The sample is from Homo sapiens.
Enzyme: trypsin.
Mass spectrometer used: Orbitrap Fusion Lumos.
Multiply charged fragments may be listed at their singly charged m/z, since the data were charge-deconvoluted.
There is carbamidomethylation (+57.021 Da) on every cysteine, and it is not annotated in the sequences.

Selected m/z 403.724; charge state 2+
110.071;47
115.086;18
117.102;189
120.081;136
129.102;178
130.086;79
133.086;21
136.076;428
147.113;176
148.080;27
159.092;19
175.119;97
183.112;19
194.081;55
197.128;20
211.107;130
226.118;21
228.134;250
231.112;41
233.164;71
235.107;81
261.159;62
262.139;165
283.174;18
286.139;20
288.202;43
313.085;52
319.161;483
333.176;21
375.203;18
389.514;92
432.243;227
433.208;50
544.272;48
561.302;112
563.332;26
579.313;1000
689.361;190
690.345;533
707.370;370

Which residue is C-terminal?
It is lysine (K).

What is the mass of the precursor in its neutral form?
By the relation M = (m/z − 1.00728) × 2, M is 805.433 Da.

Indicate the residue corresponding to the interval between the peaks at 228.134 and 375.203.
Gap: 147.069 | Match: phenylalanine (F) | Residue mass: 147.068

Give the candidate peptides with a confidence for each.
VQFLGDK
Confidence in the match: 95%

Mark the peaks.
mz,ion
120.081,imm(F)
129.102,y(1)-H2O
130.086,y(1)-NH3
147.113,y(1)
211.107,b(2)-NH3
228.134,b(2)
233.164,internal FL-CO
261.159,internal FL
262.139,y(2)
286.139,internal LGD
319.161,y(3)
375.203,b(3)
432.243,y(4)
433.208,internal FLGD
561.302,y(5)-H2O
579.313,y(5)
689.361,y(6)-H2O
690.345,y(6)-NH3
707.370,y(6)